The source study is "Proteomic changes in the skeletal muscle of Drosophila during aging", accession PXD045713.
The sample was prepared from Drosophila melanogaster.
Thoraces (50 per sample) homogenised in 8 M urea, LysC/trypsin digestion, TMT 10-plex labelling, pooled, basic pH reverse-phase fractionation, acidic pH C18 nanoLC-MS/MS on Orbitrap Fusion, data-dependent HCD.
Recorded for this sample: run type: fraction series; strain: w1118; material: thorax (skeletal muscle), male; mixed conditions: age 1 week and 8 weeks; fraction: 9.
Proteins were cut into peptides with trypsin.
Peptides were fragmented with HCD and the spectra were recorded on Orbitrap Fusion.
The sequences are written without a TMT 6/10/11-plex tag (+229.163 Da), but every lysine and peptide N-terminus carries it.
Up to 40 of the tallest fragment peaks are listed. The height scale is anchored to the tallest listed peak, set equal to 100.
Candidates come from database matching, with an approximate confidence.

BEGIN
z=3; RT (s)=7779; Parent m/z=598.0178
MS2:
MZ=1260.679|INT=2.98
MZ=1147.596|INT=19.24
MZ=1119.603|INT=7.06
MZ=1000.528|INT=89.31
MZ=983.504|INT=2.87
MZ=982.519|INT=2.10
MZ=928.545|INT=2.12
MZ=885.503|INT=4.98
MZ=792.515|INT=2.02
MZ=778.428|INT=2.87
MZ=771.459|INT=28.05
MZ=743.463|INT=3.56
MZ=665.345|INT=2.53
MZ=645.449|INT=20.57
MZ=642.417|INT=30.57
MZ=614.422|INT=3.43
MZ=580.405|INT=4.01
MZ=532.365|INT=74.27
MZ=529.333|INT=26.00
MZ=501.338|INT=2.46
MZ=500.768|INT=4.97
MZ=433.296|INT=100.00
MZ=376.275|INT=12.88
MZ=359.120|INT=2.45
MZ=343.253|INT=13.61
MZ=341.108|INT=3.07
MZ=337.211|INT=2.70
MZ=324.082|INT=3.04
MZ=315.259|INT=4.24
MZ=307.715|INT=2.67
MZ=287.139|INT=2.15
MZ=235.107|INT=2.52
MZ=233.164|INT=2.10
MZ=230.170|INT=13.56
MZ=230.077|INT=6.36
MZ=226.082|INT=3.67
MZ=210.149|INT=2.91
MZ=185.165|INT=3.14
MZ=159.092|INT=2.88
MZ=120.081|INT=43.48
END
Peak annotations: imm. F (120.08) | imm. W (159.09) | int ND (230.08) | tag ion (230.17) | a1 (315.26) | int END-H2O (341.11) | b1 (343.25) | int END (359.12) | y1 (376.28) | y2 (433.30) | a2 (501.34) | b2 (529.33) | y3 (532.37) | a3 (614.42) | b3 (642.42) | y4 (645.45) | a4 (743.46) | b4 (771.46) | y5 (792.52) | b5 (885.50) | b6-H2O (982.52) | b6-NH3 (983.50) | b6 (1000.53) | a7 (1119.60) | b7 (1147.60) | b8 (1260.68)
Proposed sequence: LWLENDFLVGK - 0.99
Molecular formula: C80[13C]8H136N16[15N]2O21 | Mass error: -1.2 ppm | Share of listed intensity explained: 93% | Bonds covered: 10 of 10 | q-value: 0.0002